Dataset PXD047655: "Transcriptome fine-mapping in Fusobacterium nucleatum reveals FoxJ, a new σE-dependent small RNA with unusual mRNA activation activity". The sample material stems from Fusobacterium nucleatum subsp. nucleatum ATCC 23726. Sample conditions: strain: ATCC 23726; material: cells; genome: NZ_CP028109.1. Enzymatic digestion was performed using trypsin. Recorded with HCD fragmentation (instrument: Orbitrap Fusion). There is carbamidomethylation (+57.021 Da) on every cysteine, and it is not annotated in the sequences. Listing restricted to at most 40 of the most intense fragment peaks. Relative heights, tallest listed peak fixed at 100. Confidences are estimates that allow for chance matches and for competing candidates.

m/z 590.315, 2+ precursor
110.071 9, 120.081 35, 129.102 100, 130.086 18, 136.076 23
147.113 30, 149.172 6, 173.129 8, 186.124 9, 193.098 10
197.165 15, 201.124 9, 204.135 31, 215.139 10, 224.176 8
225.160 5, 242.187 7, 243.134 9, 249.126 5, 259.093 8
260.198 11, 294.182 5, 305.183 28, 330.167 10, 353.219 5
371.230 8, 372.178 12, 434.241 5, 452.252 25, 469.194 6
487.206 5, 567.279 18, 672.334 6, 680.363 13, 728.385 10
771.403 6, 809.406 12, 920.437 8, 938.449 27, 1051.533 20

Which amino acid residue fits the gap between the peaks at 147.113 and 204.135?
The gap amounts to 57.022; the matching residue is glycine (G) at residue mass 57.021.

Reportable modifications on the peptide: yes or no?
No, nothing to report.

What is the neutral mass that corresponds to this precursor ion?
Neutral mass: 1178.615 Da; formula: (m/z − 1.00728) × 2.

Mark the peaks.
147.113 (y1); 204.135 (y2); 305.183 (y3); 452.252 (y4); 567.279 (y5); 680.363 (y6); 809.406 (y7); 938.449 (y8); 1051.533 (y9); 242.187 (b2); 371.230 (b3); 728.385 (b6); 129.102 (y1-H2O); 130.086 (y1-NH3); 186.124 (y2-H2O); 434.241 (y4-H2O); 920.437 (y8-H2O); 224.176 (b2-H2O); 225.160 (b2-NH3); 353.219 (b3-H2O); 215.139 (int(LE-CO)); 243.134 (int(LE)); 249.126 (int(FT)); 259.093 (int(EE)); 372.178 (int(LEE)); 487.206 (int(EEID)); 120.081 (imm(F))

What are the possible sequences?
{"KLEEIDFTGK": "confident, 99%"}